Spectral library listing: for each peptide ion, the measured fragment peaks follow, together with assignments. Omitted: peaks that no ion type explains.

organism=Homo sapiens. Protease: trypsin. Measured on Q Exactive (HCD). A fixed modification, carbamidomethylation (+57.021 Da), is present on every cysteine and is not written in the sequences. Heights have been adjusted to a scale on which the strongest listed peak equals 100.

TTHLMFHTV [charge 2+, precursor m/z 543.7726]
- (110.071 100.0) [H immonium]
- (534.767 18.5) [prec-H2O^2]
- (442.725 14.3) [y7^2]
- (485.237 10.4) [b8^2]
- (340.161 9.9) [b3]
- (120.081 9.8) [F immonium]
- (338.182 8.4) [y3-H2O]
- (219.134 8.3) [y2]
- (251.150 7.9) [int. HL]
- (239.114 7.7) [int. TH]
- (433.720 7.5) [y7-H2O^2]
- (453.247 6.8) [b4]
- (285.134 6.5) [int. FH]
- (223.155 6.5) [int. HL-CO]
- (352.198 5.6) [int. THL]
- (434.714 5.5) [b7^2]
- (747.386 5.4) [y6]
- (322.150 4.9) [b3-H2O]
- (634.301 4.0) [y5]
- (584.287 3.9) [b5]
- (731.352 3.8) [b6]
- (529.258 3.7) [int. HLMF]
- (729.371 3.5) [y6-H2O]
- (356.193 3.4) [y3]
- (616.290 3.4) [y5-H2O]
- (201.124 3.4) [y2-H2O]
- (185.091 3.2) [b2-H2O]
- (203.102 3.0) [b2]
- (868.408 2.7) [b7]
- (884.435 2.7) [y7]
- (221.104 2.6) [int. TH-H2O]
- (382.188 2.4) [int. HLM]
- (257.137 2.3) [int. FH-CO]
- (118.086 2.2) [y1]
- (416.174 2.0) [int. MFH]
- (476.226 1.7) [b8-H2O^2]
- (386.181 1.7) [int. FHT]
- (493.246 1.6) [y8^2]
Probability correct: 99%

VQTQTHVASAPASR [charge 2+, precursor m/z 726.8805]
- (659.346 100.0) [y7]
- (110.071 79.5) [H immonium]
- (758.415 58.9) [y8]
- (895.473 50.6) [y9]
- (228.134 47.3) [b2]
- (996.520 36.5) [y10]
- (430.240 33.6) [y4]
- (588.309 30.2) [y6]
- (175.119 28.5) [y1]
- (1225.627 25.8) [y12]
- (413.213 23.9) [y4-NH3]
- (613.317 22.5) [y12^2]
- (230.113 20.2) [int. QT]
- (239.114 20.2) [int. TH]
- (717.877 19.5) [prec-H2O^2]
- (212.102 19.5) [int. QT-H2O]
- (794.412 15.7) [b7]
- (501.277 15.2) [y5]
- (209.140 15.0) [int. HV-CO]
- (695.346 14.8) [b6]
- (169.097 14.5) [int. AP]
- (211.105 14.4) [b2-NH3]
- (677.340 14.2) [y13^2]
- (448.237 12.0) [y9^2]
- (329.181 11.7) [b3]
- (237.134 11.6) [int. HV]
- (1124.581 11.4) [y11]
- (311.171 10.8) [b3-H2O]
- (141.102 9.6) [int. AP-CO]
- (158.092 9.0) [y1-NH3]
- (338.182 8.0) [int. THV]
- (668.344 8.0) [y13-H2O^2]
- (221.104 7.9) [int. TH-H2O]
- (468.221 7.8) [int. TQTH]
- (313.149 7.7) [int. TQT-H2O]
- (668.833 7.6) [y13-NH3^2]
- (256.129 7.6) [int. SAP]
- (245.124 7.6) [y2-NH3]
- (865.455 7.4) [b8]
- (202.118 7.2) [int. QT-CO]
- (331.159 7.2) [int. TQT]
- (240.134 6.9) [int. APA]
- (540.280 6.4) [b5-H2O]
- (262.151 6.0) [y2]
- (667.352 6.0) [a6]
- (641.336 5.6) [y7-H2O]
- (558.288 5.3) [b5]
- (952.483 5.2) [b9]
- (112.087 5.0) [R-NH3 immonium]
- (159.077 4.9) [int. AS]
- (1107.558 4.8) [y11-NH3]
- (498.764 4.7) [y10^2]
- (604.311 4.7) [y12-H2O^2]
- (554.285 4.1) [y11-NH3^2]
- (878.454 4.0) [y9-NH3]
- (171.112 3.9) [int. VA]
- (439.225 3.8) [b4-H2O]
Probability correct: 99%

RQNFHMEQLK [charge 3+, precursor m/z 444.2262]
- (110.071 100.0) [H immonium]
- (129.102 56.8) [y1-H2O]
- (518.282 34.7) [a4]
- (546.276 33.8) [b4]
- (130.086 32.3) [y1-NH3]
- (120.081 30.8) [F immonium]
- (147.113 30.0) [y1]
- (342.171 24.4) [b5^2]
- (399.210 18.5) [b3]
- (683.335 16.7) [b5]
- (472.212 15.8) [b7^2]
- (648.337 14.3) [y5]
- (536.241 13.3) [b8^2]
- (438.551 6.8) [prec-NH3^3]
- (371.215 6.5) [a3]
- (407.690 6.1) [b6^2]
- (112.087 6.0) [R-NH3 immonium]
- (285.169 5.6) [b2]
- (389.145 5.3) [int. MEQ]
- (260.196 5.0) [y2]
- (592.776 4.4) [b9^2]
- (261.087 4.3) [int. ME]
- (382.181 3.8) [b3-NH3]
- (529.244 3.7) [b4-NH3]
- (233.094 3.5) [int. ME-CO]
- (499.285 3.1) [y4-H2O]
- (258.105 3.1) [int. EQ]
- (240.095 2.9) [int. EQ-H2O]
- (269.104 2.8) [int. HM]
- (268.138 2.7) [b2-NH3]
- (393.203 2.2) [y6^2]
Probability correct: 99%

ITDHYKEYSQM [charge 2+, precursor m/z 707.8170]
- (110.071 100.0) [H immonium]
- (136.076 83.9) [Y immonium]
- (699.309 28.2) [prec-NH3^2]
- (633.290 27.5) [b10^2]
- (260.106 26.7) [y2-H2O]
- (150.058 23.8) [y1]
- (467.225 23.2) [b4]
- (261.089 22.7) [y2-NH3]
- (630.296 20.5) [b5]
- (698.809 19.0) [prec-H2O^2]
- (439.229 18.9) [a4]
- (354.142 18.1) [int. TDH]
- (187.143 15.0) [a2]
- (869.406 12.3) [b7-H2O]
- (887.421 12.0) [b7]
- (421.210 11.9) [int. YKE]
- (278.117 11.6) [y2]
- (624.780 11.3) [b10-NH3^2]
- (215.139 11.0) [b2]
- (416.155 10.6) [int. DHY]
- (1051.479 10.3) [b8+i]
- (1050.474 10.1) [b8]
- (1137.522 10.0) [b9]
- (336.130 9.6) [int. TDH-H2O]
- (348.123 9.0) [y3-NH3]
- (543.240 8.9) [y8^2]
- (758.390 7.8) [b6]
- (197.129 7.7) [b2-H2O]
- (525.742 7.6) [b8^2]
- (948.413 7.4) [y7]
- (651.279 6.9) [y10^2]
- (785.346 6.7) [y6]
Probability correct: 99%